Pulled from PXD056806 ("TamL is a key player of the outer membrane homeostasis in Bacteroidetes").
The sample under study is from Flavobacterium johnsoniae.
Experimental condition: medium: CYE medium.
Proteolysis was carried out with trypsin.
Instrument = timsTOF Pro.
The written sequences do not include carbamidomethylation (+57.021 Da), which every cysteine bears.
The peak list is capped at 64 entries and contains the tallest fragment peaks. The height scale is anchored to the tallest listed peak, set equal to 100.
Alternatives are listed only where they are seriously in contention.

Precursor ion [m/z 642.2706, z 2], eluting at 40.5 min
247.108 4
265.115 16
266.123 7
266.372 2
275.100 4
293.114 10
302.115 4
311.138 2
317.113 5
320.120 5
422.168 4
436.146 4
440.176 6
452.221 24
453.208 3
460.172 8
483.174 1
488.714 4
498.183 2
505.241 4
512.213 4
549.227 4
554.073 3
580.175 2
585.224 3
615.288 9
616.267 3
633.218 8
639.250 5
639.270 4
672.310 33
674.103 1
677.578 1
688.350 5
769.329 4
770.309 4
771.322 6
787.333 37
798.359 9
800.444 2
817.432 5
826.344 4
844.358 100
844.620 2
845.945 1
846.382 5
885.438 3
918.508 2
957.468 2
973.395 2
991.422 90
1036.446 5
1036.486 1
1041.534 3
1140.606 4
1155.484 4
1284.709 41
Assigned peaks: {"844.358": "y7", "973.395": "y8", "311.138": "b2", "440.176": "b3", "826.344": "y7-H2O", "422.168": "b3-H2O"}
Plausible peptides:
  YFEM(+15.99)YNESGK, low, 60%
Neutral mass: 1282.527 Da